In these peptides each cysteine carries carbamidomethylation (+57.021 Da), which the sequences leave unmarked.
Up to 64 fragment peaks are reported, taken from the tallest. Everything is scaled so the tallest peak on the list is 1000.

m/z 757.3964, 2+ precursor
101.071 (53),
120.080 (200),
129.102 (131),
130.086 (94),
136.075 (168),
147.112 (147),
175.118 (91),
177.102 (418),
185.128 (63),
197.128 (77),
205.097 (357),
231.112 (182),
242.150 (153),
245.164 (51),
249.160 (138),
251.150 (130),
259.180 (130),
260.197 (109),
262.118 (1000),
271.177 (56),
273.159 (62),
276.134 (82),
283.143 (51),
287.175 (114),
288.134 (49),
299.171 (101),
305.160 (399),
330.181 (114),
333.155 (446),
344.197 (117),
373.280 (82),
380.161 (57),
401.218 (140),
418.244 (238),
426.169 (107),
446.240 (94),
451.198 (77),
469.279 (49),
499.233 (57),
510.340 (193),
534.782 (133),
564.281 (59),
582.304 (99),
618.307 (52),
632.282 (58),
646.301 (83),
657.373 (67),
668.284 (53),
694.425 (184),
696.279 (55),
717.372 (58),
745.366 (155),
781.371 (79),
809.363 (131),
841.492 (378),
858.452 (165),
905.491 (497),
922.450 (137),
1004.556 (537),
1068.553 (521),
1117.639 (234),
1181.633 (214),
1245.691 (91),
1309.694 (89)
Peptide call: GFGALYFTM[+15.9949]HLLK
Estimated confidence: almost certain
Runners-up: none in contention
Modified residues: oxidation on M9
Calculated mass: 1512.7799 Da
Mass error: -1.1 ppm
Precursor neutral mass: 1512.778 Da
Annotation: immonium F at 120.08; y1-18 at 129.10; y1-17 at 130.09; immonium Y at 136.08; y1 at 147.11; a2 at 177.10; int AL at 185.13; b2 at 205.10; int GAL at 242.15; int HL at 251.15; y2 at 260.20; b3 at 262.12; int FGA at 276.13; a4 at 305.16; b4 at 333.16; y3 at 373.28; a5 at 418.24; b5 at 446.24; int TM[+15.9949]HL at 499.23; y4 at 510.34; y8(2+) at 534.78; y5 at 657.37; y6-64 at 694.43; y7-64 at 841.49; y7 at 905.49; y8-64 at 1004.56; y8 at 1068.55; y9-64 at 1117.64; y9 at 1181.63; y11-64 at 1245.69; y11 at 1309.69

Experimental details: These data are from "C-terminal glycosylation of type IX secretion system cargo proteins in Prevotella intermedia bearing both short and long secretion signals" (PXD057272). Biological source: Prevotella intermedia ATCC 25611 = DSM 20706. Sample details: strain: ATCC 25611; medium: brain-heart infusion and tryptic soy broth with hemin, vitamin K and cysteine; time: 24 h growth. The protease here was trypsin. These spectra were measured on Orbitrap Fusion Lumos.